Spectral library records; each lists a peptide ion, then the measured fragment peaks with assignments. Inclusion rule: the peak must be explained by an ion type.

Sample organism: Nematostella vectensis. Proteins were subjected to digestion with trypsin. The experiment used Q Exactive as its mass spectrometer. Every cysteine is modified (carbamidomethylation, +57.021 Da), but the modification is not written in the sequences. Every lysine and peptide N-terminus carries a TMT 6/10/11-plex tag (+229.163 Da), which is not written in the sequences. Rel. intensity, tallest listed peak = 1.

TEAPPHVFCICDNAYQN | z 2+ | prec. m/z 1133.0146
862.459 = 1.00 <b6>
961.526 = 0.62 <b7>
1268.624 = 0.39 <b9>
1108.595 = 0.35 <b8>
230.169 = 0.31 <cleaved tag>
1770.807 = 0.30 <b13>
460.258 = 0.27 <b2>
1656.764 = 0.25 <b12>
1841.843 = 0.20 <b14>
1240.629 = 0.19 <a9>
136.075 = 0.16 <immonium Y>
628.347 = 0.13 <b4>
243.108 = 0.12 <y2-H2O>
1381.703 = 0.12 <b10>
834.464 = 0.11 <a6>
292.128 = 0.10 <int YQ>
461.143 = 0.10 <int CDNA>
331.217 = 0.09 <b1>
503.300 = 0.08 <a3>
110.071 = 0.08 <immonium H>
933.530 = 0.08 <a7>
133.043 = 0.07 <immonium C(cam)>
261.119 = 0.07 <y2>
390.107 = 0.06 <int CDN>
432.264 = 0.06 <a2>
431.238 = 0.06 <int PPHV>
274.121 = 0.05 <int CI>
Certainty: very high

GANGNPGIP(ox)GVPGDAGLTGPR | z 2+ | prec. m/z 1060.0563
643.333 = 1.00 <b5>
671.381 = 1.00 <y7>
1209.617 = 0.74 <y13>
910.491 = 0.58 <b8>
797.406 = 0.50 <b7>
940.480 = 0.44 <y10>
882.496 = 0.38 <a8>
230.169 = 0.37 <cleaved tag>
615.338 = 0.32 <a5>
1476.775 = 0.28 <y16>
472.270 = 0.24 <b3>
529.291 = 0.21 <b4>
358.227 = 0.18 <b2>
287.190 = 0.17 <b1>
1051.548 = 0.17 <prec-NH3 2+>
1179.626 = 0.15 <b11>
330.232 = 0.14 <a2>
780.381 = 0.13 <b7-NH3>
255.144 = 0.11 <y2-NH3>
312.165 = 0.10 <y3-NH3>
626.307 = 0.09 <b5-NH3>
329.192 = 0.08 <y3>
1080.558 = 0.08 <b10>
175.118 = 0.08 <y1>
155.081 = 0.07 <int PG>
270.107 = 0.07 <int PGD>
893.465 = 0.07 <b8-NH3>
923.456 = 0.07 <y10-NH3>
272.171 = 0.06 <y2>
740.385 = 0.06 <b6>
430.239 = 0.06 <y4>
413.212 = 0.06 <y4-NH3>
444.275 = 0.05 <a3>
171.076 = 0.05 <int P(ox)G>
600.342 = 0.05 <y6>
1322.702 = 0.05 <y14>
501.296 = 0.05 <a4>
1151.633 = 0.05 <a11>
511.249 = 0.05 <int PGDAGL>
1448.730 = 0.04 <b14>
1379.725 = 0.04 <y15>
259.195 = 0.04 <a1>
1096.567 = 0.04 <y12>
Certainty: high

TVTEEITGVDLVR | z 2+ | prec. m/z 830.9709
175.119 = 1.00 <y1>
387.271 = 0.75 <y3>
230.170 = 0.65 <cleaved tag>
331.217 = 0.56 <b1>
789.417 = 0.51 <b5>
1274.665 = 0.47 <b10>
1231.650 = 0.34 <y11>
430.286 = 0.29 <b2>
902.502 = 0.29 <b6>
821.962 = 0.27 <prec-H2O 2+>
1330.721 = 0.24 <y12>
660.376 = 0.22 <b4>
872.518 = 0.20 <y8>
1001.562 = 0.18 <y9>
303.222 = 0.16 <a1>
759.435 = 0.15 <y7>
1003.548 = 0.14 <b7>
531.332 = 0.14 <b3>
158.092 = 0.13 <y1-NH3>
1060.573 = 0.12 <b8>
1130.603 = 0.12 <y10>
402.292 = 0.12 <a2>
1159.646 = 0.11 <b9>
658.384 = 0.11 <y6>
1387.749 = 0.10 <b11>
373.171 = 0.10 <int TGVD>
231.097 = 0.09 <int TE>
257.160 = 0.09 <y2-NH3>
272.124 = 0.08 <int GVD>
102.055 = 0.08 <immonium E>
112.087 = 0.07 <immonium R-NH3>
761.424 = 0.07 <a5>
274.187 = 0.06 <y2>
632.384 = 0.05 <a4>
229.118 = 0.05 <int DL>
185.165 = 0.05 <int LV-CO>
213.159 = 0.05 <int LV>
157.108 = 0.05 <y1-H2O>
201.123 = 0.05 <int VT>
Certainty: very high

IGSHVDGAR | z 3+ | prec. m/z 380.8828
110.071 = 1.00 <immonium H>
487.307 = 0.43 <b3>
596.370 = 0.43 <a4>
175.119 = 0.26 <y1>
418.204 = 0.25 <y4>
517.272 = 0.18 <y5>
400.275 = 0.16 <b2>
459.312 = 0.16 <a3>
624.365 = 0.13 <b4>
158.092 = 0.12 <y1-NH3>
230.170 = 0.12 <cleaved tag>
469.296 = 0.10 <b3-H2O>
343.253 = 0.06 <b1>
112.087 = 0.05 <immonium R-NH3>
654.330 = 0.05 <y6>
286.150 = 0.04 <y3-NH3>
315.258 = 0.04 <a1>
401.177 = 0.04 <y4-NH3>
173.055 = 0.04 <int DG>
798.383 = 0.03 <y8>
229.129 = 0.03 <y2-NH3>
244.092 = 0.02 <int DGA>
209.139 = 0.02 <int HV-CO>
838.460 = 0.02 <b6>
272.124 = 0.02 <int VDG>
246.155 = 0.01 <y2>
237.134 = 0.01 <int HV>
Certainty: very high

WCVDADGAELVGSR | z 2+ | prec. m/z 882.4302
230.169 = 1.00 <cleaved tag>
788.422 = 0.57 <y8>
175.118 = 0.36 <y1>
416.248 = 0.23 <b1>
790.371 = 0.23 <b4>
974.486 = 0.21 <y10>
976.437 = 0.19 <b6>
576.278 = 0.17 <b2>
531.322 = 0.14 <y5>
388.253 = 0.13 <a1>
1233.537 = 0.10 <b9>
1348.601 = 0.09 <y13>
158.092 = 0.09 <y1-NH3>
873.917 = 0.08 <prec-NH3 2+>
302.145 = 0.08 <y3-NH3>
1089.513 = 0.08 <y11>
1033.452 = 0.08 <b7>
102.055 = 0.08 <immonium E>
675.344 = 0.07 <b3>
112.087 = 0.07 <immonium R-NH3>
319.170 = 0.06 <y3>
548.282 = 0.06 <a2>
133.042 = 0.06 <immonium C(cam)>
244.091 = 0.06 <int ADG>
666.297 = 0.05 <y13-NH3 2+>
401.212 = 0.05 <y4-NH3>
Certainty: very high

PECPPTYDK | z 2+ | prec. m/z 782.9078
230.170 = 1.00 <cleaved tag>
376.275 = 0.67 <y1>
949.516 = 0.59 <y6>
616.295 = 0.43 <b3>
456.264 = 0.37 <b2>
588.300 = 0.29 <a3>
1189.534 = 0.23 <b8>
852.464 = 0.17 <y5>
1109.547 = 0.12 <y7>
491.302 = 0.11 <y2>
428.270 = 0.11 <a2>
792.388 = 0.10 <b5-H2O>
574.249 = 0.08 <int PPTYD>
475.263 = 0.06 <y6 2+>
654.364 = 0.06 <y3>
713.347 = 0.05 <b4>
911.447 = 0.05 <b6>
1074.510 = 0.04 <b7>
755.410 = 0.04 <y4>
Certainty: very high